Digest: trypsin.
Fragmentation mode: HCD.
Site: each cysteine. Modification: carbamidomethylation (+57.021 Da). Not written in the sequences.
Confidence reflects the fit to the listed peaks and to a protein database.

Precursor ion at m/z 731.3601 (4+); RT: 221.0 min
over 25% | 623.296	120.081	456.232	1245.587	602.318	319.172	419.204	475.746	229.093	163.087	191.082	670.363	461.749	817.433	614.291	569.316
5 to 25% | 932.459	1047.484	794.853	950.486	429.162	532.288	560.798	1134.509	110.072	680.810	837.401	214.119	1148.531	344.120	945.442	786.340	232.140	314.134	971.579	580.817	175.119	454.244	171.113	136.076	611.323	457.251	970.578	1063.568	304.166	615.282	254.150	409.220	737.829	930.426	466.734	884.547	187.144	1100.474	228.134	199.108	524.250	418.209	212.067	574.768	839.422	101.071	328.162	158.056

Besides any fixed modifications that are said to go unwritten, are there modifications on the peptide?
Yes, this peptide carries carbamylation on the N-terminus.

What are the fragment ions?
Imm-H (110.072), Imm-F (120.081), a1 (163.087), int(GL) (171.113), y1 (175.119), b1 (191.082), int(PT) (199.108), int(LN) (228.134), int(NN) (229.093), y2 (232.140), b2 (304.166), int(DPT) (314.134), y3 (319.172), int(NND) (344.120), y7 2+ (409.220), b7 2+ (419.204), int(DPTD) (429.162), y4 (456.232), y8 2+ (466.734), b8 2+ (475.746), y9 2+ (524.250), b9 2+ (532.288), b10 2+ (560.798), y5 (569.316), y10 2+ (574.768), b11-H2O 2+ (602.318), b11 2+ (611.323), y11-H2O 2+ (614.291), y11 2+ (623.296), y6 (670.363), y12 2+ (680.810), y13 2+ (737.829), y14-NH3 2+ (786.340), y14 2+ (794.853), y7 (817.433), b7 (837.401), b15 2+ (839.422), y17 2+ (930.426), y8 (932.459), b8 (950.486), y9 (1047.484), b9 (1063.568), y10 (1148.531), y11 (1245.587)

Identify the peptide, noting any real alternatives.
(carb)-FLTHTHGLLGTLNNDPTDDFTLHSGR
Assignment confidence: 0.99

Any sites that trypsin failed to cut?
No missed sites.

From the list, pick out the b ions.
b1, b2, b7, b8, b9, b10, b11 and b15.